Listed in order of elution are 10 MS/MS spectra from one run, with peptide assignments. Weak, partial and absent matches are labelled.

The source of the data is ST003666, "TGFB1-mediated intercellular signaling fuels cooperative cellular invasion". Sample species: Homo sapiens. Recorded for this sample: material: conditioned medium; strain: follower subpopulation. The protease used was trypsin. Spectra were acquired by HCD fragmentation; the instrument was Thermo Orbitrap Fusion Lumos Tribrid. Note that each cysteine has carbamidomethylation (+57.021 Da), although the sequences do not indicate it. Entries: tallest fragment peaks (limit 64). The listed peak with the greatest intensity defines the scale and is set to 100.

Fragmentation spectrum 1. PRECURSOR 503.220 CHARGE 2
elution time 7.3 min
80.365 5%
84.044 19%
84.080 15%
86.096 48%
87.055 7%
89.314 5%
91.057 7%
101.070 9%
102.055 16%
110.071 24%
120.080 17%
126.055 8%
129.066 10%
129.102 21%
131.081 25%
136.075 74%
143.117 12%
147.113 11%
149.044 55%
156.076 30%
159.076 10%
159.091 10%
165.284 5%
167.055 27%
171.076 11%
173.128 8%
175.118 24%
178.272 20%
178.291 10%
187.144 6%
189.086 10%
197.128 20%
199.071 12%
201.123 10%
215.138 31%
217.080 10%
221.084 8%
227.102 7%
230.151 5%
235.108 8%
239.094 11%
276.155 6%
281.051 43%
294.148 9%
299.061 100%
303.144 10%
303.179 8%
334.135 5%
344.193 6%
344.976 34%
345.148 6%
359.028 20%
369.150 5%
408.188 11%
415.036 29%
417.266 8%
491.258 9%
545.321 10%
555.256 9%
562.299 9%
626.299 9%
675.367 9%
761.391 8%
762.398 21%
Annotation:
- immonium E-18, 84.044
- immonium K-17, 84.080
- immonium N, 87.055
- a1, 102.055
- immonium F, 120.080
- y1-18, 129.102
- immonium Y, 136.075
- y1, 147.113
- a2, 189.086
- b2-18, 199.071
- b2, 217.080
- y2-64, 230.151
- y2, 294.148
- y3-64, 344.193
- y3, 408.188
- y4-64, 491.258
- y4, 555.256
- y5-64, 562.299
- y5, 626.299
Peptide candidates:
- ESYAFNM[+15.9949]K [highly likely, 90%]

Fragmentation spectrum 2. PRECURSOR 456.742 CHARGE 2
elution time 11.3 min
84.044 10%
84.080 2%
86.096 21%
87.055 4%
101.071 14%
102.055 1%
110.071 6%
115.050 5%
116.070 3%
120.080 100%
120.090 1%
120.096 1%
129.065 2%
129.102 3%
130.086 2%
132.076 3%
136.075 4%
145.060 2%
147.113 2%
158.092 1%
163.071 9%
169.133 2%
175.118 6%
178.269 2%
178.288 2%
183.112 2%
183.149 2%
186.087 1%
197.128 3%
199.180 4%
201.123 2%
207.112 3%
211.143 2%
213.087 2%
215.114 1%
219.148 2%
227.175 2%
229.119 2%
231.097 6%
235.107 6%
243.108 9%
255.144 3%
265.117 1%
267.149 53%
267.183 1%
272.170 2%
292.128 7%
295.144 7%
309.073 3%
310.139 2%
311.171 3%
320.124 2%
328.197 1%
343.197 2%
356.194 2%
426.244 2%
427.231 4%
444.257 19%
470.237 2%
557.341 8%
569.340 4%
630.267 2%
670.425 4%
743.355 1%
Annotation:
- immonium L/I, 86.096
- y1-17, 158.092
- y1, 175.118
- a2, 201.123
- b2, 229.119
- y2-17, 255.144
- y2, 272.170
- y5, 569.340
Peptide candidates:
- LDDPTVPR [about even, 40%]

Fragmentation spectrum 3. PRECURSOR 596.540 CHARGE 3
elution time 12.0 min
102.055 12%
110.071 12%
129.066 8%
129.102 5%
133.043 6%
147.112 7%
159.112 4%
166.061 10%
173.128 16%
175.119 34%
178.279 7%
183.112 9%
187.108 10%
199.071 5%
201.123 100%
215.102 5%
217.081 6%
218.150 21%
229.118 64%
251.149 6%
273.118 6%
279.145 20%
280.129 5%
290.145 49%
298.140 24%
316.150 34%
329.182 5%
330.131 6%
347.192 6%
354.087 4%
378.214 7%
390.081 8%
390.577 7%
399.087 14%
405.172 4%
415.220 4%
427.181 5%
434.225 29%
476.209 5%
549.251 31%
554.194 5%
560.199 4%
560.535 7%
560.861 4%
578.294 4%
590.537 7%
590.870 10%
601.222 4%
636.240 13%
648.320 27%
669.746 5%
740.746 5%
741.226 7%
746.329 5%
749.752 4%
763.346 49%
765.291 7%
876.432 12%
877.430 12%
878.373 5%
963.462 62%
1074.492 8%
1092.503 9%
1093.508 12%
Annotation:
- a1, 102.055
- immonium H, 110.071
- immonium C(cam), 133.043
- y1, 175.119
- y2-17, 273.118
- y2, 290.145
- b6-18^2, 390.081
- b6^2, 399.087
- y3, 405.172
- y4, 476.209
- p-18^3, 590.537
- p-17^3, 590.870
- y10^2, 601.222
- y5, 636.240
- y11^2, 669.746
- y6, 765.291
- y7, 878.373
Peptide candidates:
- ECCHGDLLECADDR plus a calcium ion in place of two protons (+37.947 Da), site not determined [highly likely, 90%]

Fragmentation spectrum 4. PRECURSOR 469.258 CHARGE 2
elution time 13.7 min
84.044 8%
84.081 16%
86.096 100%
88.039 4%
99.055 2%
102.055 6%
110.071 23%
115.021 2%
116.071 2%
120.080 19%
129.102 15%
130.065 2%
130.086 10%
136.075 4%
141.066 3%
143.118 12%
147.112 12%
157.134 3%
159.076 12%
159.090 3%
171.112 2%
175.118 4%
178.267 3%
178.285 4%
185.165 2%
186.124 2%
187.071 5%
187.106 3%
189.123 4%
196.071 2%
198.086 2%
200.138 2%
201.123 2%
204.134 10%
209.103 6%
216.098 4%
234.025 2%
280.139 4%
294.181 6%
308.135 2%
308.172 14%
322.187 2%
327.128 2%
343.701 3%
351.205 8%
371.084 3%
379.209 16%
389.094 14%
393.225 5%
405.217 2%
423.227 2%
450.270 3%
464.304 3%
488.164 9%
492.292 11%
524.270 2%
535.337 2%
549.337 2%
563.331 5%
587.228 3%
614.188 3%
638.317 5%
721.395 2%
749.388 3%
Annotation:
- immonium E-18, 84.044
- immonium L/I, 86.096
- immonium E, 102.055
- immonium H, 110.071
- a2, 143.118
- int. EG-28, 159.076
- b2, 171.112
- int. EG, 187.071
- y2, 189.123
- int. AH, 209.103
- int. AHA, 280.139
- b3, 308.172
- int. HAL, 322.187
- b4, 379.209
- int. AHAL, 393.225
- b5, 492.292
- a6, 535.337
- b6, 563.331
- a8, 721.395
- b8, 749.388
Peptide candidates:
- VAHALAEGLG [almost certain, 98%]

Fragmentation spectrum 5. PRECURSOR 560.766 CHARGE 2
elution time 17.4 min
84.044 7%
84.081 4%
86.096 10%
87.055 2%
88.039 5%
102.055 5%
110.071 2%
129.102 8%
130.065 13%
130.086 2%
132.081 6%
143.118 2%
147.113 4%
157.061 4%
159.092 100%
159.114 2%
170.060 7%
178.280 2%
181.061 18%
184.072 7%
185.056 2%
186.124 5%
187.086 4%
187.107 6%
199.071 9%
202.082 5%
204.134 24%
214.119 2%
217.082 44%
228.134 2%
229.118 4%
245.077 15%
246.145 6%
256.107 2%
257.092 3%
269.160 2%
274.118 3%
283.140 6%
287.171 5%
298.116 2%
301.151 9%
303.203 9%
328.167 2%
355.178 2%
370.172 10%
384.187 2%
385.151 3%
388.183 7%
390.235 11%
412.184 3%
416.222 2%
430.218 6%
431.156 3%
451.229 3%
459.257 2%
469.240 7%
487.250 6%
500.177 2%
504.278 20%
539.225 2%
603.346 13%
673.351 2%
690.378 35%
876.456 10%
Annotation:
- immonium E-18, 84.044
- immonium K-17, 84.081
- immonium N, 87.055
- a1, 88.039
- immonium E, 102.055
- y1-18, 129.102
- y1-17, 130.086
- y1, 147.113
- immonium W, 159.092
- int. NS-18, 184.072
- y2-18, 186.124
- y2-17, 187.107
- int. NS, 202.082
- y2, 204.134
- int. VN, 214.119
- a2, 217.082
- b2, 245.077
- int. WS-18, 256.107
- int. WS, 274.118
- int. SVN-18, 283.140
- int. SVN, 301.151
- y3, 303.203
- int. SVNS, 388.183
- y4, 390.235
- y8-17^2, 430.218
- b3, 431.156
- y5-17, 487.250
- b4-18, 500.177
- y5, 504.278
- y6, 603.346
- y7-17, 673.351
- y7, 690.378
- y8, 876.456
Peptide candidates:
- DEWSVNSVGK [almost certain, 99%]

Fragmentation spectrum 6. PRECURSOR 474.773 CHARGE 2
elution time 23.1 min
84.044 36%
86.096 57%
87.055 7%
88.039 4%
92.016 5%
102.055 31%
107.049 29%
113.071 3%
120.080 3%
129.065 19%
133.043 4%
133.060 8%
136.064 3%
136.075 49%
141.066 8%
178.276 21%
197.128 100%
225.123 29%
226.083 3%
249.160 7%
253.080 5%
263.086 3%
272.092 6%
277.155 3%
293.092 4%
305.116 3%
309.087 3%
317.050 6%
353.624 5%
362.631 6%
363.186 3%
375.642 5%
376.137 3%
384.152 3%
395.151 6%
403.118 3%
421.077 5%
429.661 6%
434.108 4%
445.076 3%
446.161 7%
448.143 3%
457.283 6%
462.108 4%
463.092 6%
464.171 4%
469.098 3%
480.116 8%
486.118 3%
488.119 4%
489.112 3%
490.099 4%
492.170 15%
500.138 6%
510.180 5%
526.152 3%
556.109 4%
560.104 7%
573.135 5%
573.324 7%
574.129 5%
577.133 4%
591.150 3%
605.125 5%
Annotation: no ion series assigned
Peptide candidates: none found

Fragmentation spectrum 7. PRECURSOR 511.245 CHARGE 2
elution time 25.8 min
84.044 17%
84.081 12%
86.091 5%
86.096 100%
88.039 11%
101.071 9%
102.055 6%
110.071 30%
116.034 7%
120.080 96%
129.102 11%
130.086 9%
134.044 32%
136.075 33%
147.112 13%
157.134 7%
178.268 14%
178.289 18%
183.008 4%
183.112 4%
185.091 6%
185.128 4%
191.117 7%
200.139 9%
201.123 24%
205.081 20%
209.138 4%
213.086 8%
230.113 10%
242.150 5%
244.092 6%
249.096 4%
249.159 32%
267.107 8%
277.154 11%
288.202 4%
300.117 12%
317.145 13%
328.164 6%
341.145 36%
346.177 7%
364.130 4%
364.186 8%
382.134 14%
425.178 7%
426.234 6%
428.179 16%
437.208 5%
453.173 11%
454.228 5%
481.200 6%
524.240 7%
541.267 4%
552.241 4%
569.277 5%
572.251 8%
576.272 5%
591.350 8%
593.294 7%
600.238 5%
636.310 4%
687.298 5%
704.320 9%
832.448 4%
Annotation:
- immonium Q-17, 84.044
- immonium L/I, 86.096
- immonium D, 88.039
- immonium Q, 101.071
- y1-18, 116.034
- y1, 134.044
- immonium Y, 136.075
- y2, 205.081
- a2, 249.159
- b2, 277.154
- int. SPD, 300.117
- int. PDQ, 341.145
- b3-18, 346.177
- b3, 364.186
- int. SPDQ, 428.179
- int. PDQL, 454.228
- b6-17, 687.298
- b6, 704.320
Peptide candidates:
- YISPDQLAD [highly likely, 85%]

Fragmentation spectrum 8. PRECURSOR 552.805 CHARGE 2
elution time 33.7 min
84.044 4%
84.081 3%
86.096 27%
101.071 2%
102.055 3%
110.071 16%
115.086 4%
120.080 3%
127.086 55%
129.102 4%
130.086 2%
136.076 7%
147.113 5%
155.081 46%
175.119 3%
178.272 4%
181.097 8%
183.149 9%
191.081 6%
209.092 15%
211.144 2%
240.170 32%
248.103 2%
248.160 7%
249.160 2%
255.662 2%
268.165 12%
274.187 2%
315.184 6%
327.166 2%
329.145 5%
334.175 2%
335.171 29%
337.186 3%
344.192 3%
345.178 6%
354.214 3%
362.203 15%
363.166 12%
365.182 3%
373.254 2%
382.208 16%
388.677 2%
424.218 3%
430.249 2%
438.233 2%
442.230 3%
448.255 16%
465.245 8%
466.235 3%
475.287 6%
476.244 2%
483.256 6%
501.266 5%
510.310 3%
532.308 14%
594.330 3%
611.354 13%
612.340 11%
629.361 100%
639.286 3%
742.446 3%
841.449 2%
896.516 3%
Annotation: no ion series assigned
Peptide candidates: unidentified

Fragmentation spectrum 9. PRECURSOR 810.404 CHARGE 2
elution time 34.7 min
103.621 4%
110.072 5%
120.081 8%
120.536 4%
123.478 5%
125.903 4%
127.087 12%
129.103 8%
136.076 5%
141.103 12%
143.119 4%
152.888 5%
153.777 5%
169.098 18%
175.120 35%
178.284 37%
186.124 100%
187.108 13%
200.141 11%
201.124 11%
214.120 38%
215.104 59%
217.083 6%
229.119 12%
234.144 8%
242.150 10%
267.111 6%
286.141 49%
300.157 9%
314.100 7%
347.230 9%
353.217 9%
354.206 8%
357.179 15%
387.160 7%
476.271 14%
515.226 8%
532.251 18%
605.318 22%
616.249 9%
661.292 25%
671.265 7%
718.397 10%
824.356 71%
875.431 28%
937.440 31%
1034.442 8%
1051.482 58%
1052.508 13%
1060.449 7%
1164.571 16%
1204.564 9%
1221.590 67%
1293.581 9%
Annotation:
- immonium Y, 136.076
- y1, 175.120
- a2, 187.108
- b2, 215.104
- int. ALG, 242.150
- b3, 286.141
- int. DAL, 300.157
- int. DALG, 357.179
- y3-17, 387.160
- y4-17, 515.226
- y4, 532.251
- y5, 661.292
- y6, 824.356
- y7, 937.440
- y8, 1051.482
- y9, 1164.571
- y10-17, 1204.564
- y10, 1221.590
Peptide candidates:
- VDALGLNIYEQNDR [almost certain, 99%]

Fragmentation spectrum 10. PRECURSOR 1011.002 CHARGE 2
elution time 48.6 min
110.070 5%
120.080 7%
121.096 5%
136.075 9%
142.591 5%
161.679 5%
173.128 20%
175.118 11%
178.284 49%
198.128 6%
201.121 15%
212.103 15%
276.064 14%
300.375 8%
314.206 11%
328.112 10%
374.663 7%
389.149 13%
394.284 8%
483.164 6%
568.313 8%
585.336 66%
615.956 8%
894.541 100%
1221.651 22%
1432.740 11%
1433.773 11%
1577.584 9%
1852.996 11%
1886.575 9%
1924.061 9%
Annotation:
- a2, 173.128
- y1, 175.118
- b2, 201.121
- int. PN, 212.103
- int. CD, 276.064
- b3, 314.206
- int. PDD, 328.112
- int. LCD, 389.149
- y5-17, 568.313
- y5, 585.336
- y8, 894.541
- y11, 1221.651
- y13, 1432.740
Peptide candidates:
- SLLCDPNPDDPLVPEIAR [highly likely, 90%]